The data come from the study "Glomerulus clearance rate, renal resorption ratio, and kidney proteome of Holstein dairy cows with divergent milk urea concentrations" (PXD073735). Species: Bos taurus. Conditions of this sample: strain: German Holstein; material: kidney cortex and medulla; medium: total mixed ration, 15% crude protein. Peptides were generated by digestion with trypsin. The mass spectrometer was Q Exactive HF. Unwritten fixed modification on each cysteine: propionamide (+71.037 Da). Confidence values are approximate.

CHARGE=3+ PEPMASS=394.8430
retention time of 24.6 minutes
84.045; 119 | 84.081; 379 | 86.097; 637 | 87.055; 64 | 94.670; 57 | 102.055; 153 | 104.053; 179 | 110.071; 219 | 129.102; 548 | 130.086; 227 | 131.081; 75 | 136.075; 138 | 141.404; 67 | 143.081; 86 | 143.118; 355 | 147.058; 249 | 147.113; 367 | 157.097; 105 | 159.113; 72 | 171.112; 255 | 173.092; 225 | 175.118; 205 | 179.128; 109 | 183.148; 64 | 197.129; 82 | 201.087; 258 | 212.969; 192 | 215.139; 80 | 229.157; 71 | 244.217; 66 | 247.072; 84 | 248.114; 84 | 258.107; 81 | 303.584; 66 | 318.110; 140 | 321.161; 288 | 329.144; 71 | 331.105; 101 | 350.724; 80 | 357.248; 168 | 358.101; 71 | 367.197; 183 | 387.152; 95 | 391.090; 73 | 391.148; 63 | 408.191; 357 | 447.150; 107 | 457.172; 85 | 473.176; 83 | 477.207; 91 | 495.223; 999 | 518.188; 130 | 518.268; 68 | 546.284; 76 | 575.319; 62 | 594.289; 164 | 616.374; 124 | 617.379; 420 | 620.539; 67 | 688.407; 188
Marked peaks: y4 = 495.22; y1-H2O = 129.10; imm K-NH3 = 84.08; y1 = 147.11; y3 = 408.19; y2 = 321.16; b2 = 201.09; y1-NH3 = 130.09; a2 = 173.09; imm M = 104.05; y5 = 594.29; imm E = 102.06; int(MDA) = 318.11; b5 = 518.19; imm E-H2O = 84.05; b4 = 447.15; y4-H2O = 477.21; y4^2 = 248.11; int(DAA) = 258.11
Candidate: AEMDAAVSSCK
P(correct): 0.99
Mods: only the fixed ones
Molecular formula: C46H79N13O19S2
Monoisotopic mass: 1181.5057 Da
Precursor mass error: +1.3 ppm
Intensity explained: 47%
Backbone bonds with an ion: 8 of 10
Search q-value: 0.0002
Protein: Methylmalonate-semialdehyde/malonate-semialdehyde dehydrogenase [acylating], mitochondrial (ALDH6A1, Q07536)
Species: Bos taurus
Measured neutral mass: 1181.507 Da
Stretches of unproven order: A1-E2, M3-D4